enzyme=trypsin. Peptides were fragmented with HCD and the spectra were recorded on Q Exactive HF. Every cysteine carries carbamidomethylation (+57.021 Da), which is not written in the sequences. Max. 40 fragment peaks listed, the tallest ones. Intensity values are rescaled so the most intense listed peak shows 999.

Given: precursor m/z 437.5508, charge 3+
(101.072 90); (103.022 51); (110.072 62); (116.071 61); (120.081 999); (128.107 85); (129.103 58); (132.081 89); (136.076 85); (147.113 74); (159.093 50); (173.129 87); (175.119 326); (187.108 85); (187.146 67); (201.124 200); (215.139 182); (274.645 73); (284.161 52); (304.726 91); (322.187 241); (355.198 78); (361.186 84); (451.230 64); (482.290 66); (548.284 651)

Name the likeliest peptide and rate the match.
LTSAFQDPEFR (0.99)

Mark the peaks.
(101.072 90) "imm. Q"; (103.022 51) "?"; (110.072 62) "?"; (116.071 61) "?"; (120.081 999) "imm. F"; (128.107 85) "?"; (129.103 58) "?"; (132.081 89) "?"; (136.076 85) "?"; (147.113 74) "?"; (159.093 50) "?"; (173.129 87) "?"; (175.119 326) "y1"; (187.108 85) "?"; (187.146 67) "a2"; (201.124 200) "?"; (215.139 182) "b2"; (274.645 73) "y4^2"; (284.161 52) "b3-18"; (304.726 91) "?"; (322.187 241) "y2"; (355.198 78) "b4-18"; (361.186 84) "?"; (451.230 64) "y3"; (482.290 66) "?"; (548.284 651) "y4"